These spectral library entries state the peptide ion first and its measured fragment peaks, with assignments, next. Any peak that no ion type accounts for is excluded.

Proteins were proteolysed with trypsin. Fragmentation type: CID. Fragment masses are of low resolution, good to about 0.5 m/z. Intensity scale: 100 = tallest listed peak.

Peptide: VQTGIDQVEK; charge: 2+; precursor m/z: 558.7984
```text
Ion at 211.11, int. 9 <b2-NH3>;
Ion at 228.14, int. 19 <b2>;
Ion at 258.15, int. 4 <y2-H2O>;
Ion at 276.20, int. 3 <y2>;
Ion at 329.22, int. 7 <b3>;
Ion at 375.28, int. 4 <y3>;
Ion at 481.31, int. 5 <b5-H2O>;
Ion at 485.27, int. 6 <y4-H2O>;
Ion at 596.28, int. 4 <b6-H2O>;
Ion at 614.31, int. 2 <b6>;
Ion at 618.28, int. 31 <y5>;
Ion at 619.28, int. 8 <y5 M+1>;
Ion at 731.42, int. 9 <y6>;
Ion at 732.36, int. 2 <y6 M+1>;
Ion at 788.38, int. 41 <y7>;
Ion at 789.41, int. 11 <y7 M+1>;
Ion at 871.43, int. 14 <y8-H2O>;
Ion at 889.44, int. 100 <y8>;
Ion at 890.45, int. 29 <y8 M+1>;
Ion at 952.48, int. 3 <b9-H2O>;
Ion at 970.47, int. 3 <b9>;
Ion at 1000.55, int. 2 <y9-NH3>
```
Posterior probability: 99%

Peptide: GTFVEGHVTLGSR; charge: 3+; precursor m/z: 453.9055
```text
Ion at 159.15, int. 2 <b2>;
Ion at 175.22, int. 3 <y1>;
Ion at 262.19, int. 3 <y2>;
Ion at 306.12, int. 3 <b3>;
Ion at 319.32, int. 9 <y3 or y9³⁺>;
Ion at 432.36, int. 2 <y4>;
Ion at 469.27, int. 12 <y9-H2O²⁺>;
Ion at 478.43, int. 76 <y9²⁺>;
Ion at 521.51, int. 10 <b10²⁺>;
Ion at 527.91, int. 69 <y10²⁺>;
Ion at 533.30, int. 18 <y5>;
Ion at 601.56, int. 100 <y11²⁺>;
Ion at 632.44, int. 6 <y6>
```
Posterior probability: 99%

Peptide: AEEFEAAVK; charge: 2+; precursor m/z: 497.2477
```text
Ion at 147.07, int. 5 <y1>;
Ion at 173.07, int. 11 <a2>;
Ion at 201.04, int. 24 <b2>;
Ion at 246.20, int. 11 <y2>;
Ion at 317.28, int. 5 <y3>;
Ion at 330.18, int. 10 <b3>;
Ion at 517.22, int. 15 <y5>;
Ion at 518.28, int. 4 <y5 M+1>;
Ion at 606.26, int. 2 <b5>;
Ion at 664.37, int. 41 <y6>;
Ion at 665.40, int. 15 <y6 M+1>;
Ion at 677.35, int. 3 <b6>;
Ion at 748.40, int. 4 <b7>;
Ion at 775.43, int. 6 <y7-H2O>;
Ion at 776.50, int. 2 <y7-H2O M+1>;
Ion at 793.41, int. 100 <y7>;
Ion at 794.41, int. 39 <y7 M+1>;
Ion at 847.28, int. 8 <b8>;
Ion at 904.44, int. 3 <y8-H2O>
```
Posterior probability: 99%

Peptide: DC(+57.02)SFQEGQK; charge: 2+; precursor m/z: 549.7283
```text
Ion at 248.17, int. 4 <a2>;
Ion at 276.13, int. 22 <b2>;
Ion at 332.28, int. 30 <y3>;
Ion at 345.21, int. 12 <b3-H2O>;
Ion at 363.19, int. 10 <b3>;
Ion at 403.30, int. 65 <y7-H2O²⁺>;
Ion at 461.30, int. 28 <y4>;
Ion at 462.35, int. 9 <y4 M+1>;
Ion at 571.28, int. 4 <y5-H2O>;
Ion at 572.27, int. 8 <y5-NH3>;
Ion at 589.33, int. 28 <y5>;
Ion at 590.30, int. 6 <y5 M+1>;
Ion at 638.25, int. 6 <b5>;
Ion at 719.42, int. 3 <y6-NH3>;
Ion at 736.42, int. 39 <y6>;
Ion at 737.39, int. 10 <y6 M+1>;
Ion at 767.31, int. 7 <b6>;
Ion at 805.44, int. 7 <y7-H2O>;
Ion at 806.44, int. 9 <y7-NH3>;
Ion at 823.45, int. 100 <y7>;
Ion at 824.45, int. 30 <y7 M+1>;
Ion at 952.50, int. 7 <b8>;
Ion at 953.39, int. 5 <b8 M+1>
```
Posterior probability: 99%

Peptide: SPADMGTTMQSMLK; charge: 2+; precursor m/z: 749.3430
```text
Ion at 256.19, int. 5 <b3>;
Ion at 353.15, int. 5 <b4-H2O>;
Ion at 371.24, int. 22 <b4>;
Ion at 391.30, int. 4 <y3>;
Ion at 474.30, int. 4 <a5>;
Ion at 478.30, int. 17 <y4>;
Ion at 484.22, int. 10 <b5-H2O>;
Ion at 502.22, int. 18 <b5>;
Ion at 541.26, int. 5 <b6-H2O>;
Ion at 555.30, int. 8 <y10-H2O²⁺>;
Ion at 559.24, int. 8 <b6>;
Ion at 589.33, int. 7 <y5-NH3>;
Ion at 606.34, int. 13 <y5>;
Ion at 607.33, int. 5 <y5 M+1>;
Ion at 660.14, int. 7 <b7>;
Ion at 761.31, int. 5 <b8>;
Ion at 838.42, int. 36 <y7>;
Ion at 839.40, int. 9 <y7 M+1>;
Ion at 874.42, int. 4 <b9-H2O>;
Ion at 939.50, int. 31 <y8>;
Ion at 940.47, int. 10 <y8 M+1>;
Ion at 978.45, int. 13 <y9-H2O>;
Ion at 996.48, int. 100 <y9>;
Ion at 997.44, int. 38 <y9 M+1>;
Ion at 1002.39, int. 4 <b10-H2O>;
Ion at 1109.54, int. 8 <y10-H2O>;
Ion at 1127.49, int. 31 <y10>;
Ion at 1128.52, int. 17 <y10 M+1>;
Ion at 1224.50, int. 5 <y11-H2O>;
Ion at 1242.57, int. 28 <y11>;
Ion at 1243.59, int. 14 <y11 M+1>;
Ion at 1313.59, int. 11 <y12>;
Ion at 1314.58, int. 8 <y12 M+1>;
Ion at 1351.56, int. 5 <b13>
```
Posterior probability: 99%